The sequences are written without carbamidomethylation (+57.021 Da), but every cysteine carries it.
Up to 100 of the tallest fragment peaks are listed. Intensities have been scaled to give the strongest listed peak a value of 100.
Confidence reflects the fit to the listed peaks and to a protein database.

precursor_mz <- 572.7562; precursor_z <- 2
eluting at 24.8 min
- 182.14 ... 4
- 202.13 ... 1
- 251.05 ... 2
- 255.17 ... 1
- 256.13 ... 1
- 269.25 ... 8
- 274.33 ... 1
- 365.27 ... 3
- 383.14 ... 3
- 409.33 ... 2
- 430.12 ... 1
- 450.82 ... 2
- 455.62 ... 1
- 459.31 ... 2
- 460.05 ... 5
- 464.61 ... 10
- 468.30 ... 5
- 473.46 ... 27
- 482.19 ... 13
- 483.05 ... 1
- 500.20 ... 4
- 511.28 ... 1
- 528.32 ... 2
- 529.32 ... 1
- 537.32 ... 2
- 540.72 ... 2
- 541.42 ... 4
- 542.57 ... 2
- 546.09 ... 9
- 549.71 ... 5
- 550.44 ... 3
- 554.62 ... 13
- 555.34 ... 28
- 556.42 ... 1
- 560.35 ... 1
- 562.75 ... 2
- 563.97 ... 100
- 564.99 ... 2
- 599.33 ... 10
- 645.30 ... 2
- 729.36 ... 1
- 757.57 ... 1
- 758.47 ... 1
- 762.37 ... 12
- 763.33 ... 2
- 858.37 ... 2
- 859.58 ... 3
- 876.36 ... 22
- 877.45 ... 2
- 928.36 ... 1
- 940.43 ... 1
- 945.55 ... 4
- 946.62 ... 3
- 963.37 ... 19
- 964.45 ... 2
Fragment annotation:
m/z 182.14: y1 +Y
m/z 269.25: y2 +S
m/z 383.14: y3 +N
m/z 546.09: y4 +Y
m/z 500.20: b5
m/z 599.33: b6 +V
m/z 762.37: b7 +Y
m/z 876.36: b8 +N
m/z 963.37: b9 +S
m/z 365.27: y3-H2O
m/z 945.55: b9-H2O
m/z 482.19: b5-H2O or b9(2+)
m/z 563.97: precursor-H2O(2+)
m/z 763.33: b7 M+1
m/z 877.45: b8 M+1
m/z 964.45: b9 M+1
Call: FGTGHVYNSY [0.99]
Elemental formula: C53H69N13O16
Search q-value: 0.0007
Residues whose order the peaks leave open: F1-H5

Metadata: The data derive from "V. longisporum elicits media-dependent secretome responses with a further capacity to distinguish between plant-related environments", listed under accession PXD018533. Sample origin: Verticillium longisporum. Experimental condition: strain: Vl43; material: culture supernatant (exoproteome); medium: simulated xylem medium; time: 4 days in test medium after 4 days pre-culture. Enzyme: trypsin. Instrument: LTQ Orbitrap Velos, CID. Fragment masses are of low resolution, good to about 0.5 m/z.